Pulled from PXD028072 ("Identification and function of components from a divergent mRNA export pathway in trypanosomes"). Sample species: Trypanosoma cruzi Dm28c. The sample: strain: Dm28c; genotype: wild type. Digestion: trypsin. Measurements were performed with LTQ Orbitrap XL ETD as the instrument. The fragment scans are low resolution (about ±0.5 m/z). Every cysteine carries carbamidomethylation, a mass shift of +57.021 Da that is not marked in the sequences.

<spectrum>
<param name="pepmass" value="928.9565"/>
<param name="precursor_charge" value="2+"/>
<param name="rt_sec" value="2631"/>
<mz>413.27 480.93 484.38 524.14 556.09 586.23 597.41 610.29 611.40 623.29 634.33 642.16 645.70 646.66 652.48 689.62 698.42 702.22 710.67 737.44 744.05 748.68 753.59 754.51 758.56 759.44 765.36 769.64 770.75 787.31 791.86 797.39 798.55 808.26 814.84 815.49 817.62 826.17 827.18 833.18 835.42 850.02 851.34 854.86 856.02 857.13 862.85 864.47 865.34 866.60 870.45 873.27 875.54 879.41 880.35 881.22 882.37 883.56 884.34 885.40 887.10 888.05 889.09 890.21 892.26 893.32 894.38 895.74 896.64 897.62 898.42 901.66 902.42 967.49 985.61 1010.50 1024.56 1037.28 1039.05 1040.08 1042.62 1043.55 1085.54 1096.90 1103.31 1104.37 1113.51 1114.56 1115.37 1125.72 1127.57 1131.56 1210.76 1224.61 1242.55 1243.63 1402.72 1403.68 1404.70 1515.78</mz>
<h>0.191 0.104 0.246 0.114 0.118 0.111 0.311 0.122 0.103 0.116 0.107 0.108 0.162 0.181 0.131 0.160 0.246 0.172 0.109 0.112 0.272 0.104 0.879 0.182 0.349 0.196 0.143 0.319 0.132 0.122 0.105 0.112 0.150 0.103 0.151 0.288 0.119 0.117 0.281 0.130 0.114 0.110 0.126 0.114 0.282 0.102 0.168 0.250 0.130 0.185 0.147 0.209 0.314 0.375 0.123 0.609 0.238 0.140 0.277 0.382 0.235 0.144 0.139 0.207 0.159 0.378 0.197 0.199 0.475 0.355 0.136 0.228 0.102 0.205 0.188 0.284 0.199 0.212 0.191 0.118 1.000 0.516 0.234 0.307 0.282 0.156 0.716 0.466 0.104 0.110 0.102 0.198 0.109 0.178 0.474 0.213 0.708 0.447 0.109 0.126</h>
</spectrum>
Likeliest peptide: EVLLCEAGTDATLAHEK (prob. 99%)
Calculated mass: 1855.8986 Da
Error: -0.1 ppm
Explained intensity: 32%
Assigned peaks: y3 (413.27), y4 (484.38), y5 (597.41), y6 (698.42), y14++ (758.56), y7 (769.64), y7 isotope (770.75), b7-H2O (797.39), b7 (815.49), y8 (884.34), y9 (985.61), y10 (1042.62), y10 isotope (1043.55), y11 (1113.51), y11 isotope (1114.56), y12 (1242.55), y12 isotope (1243.63), y13 (1402.72), y13 isotope (1403.68), y14 (1515.78)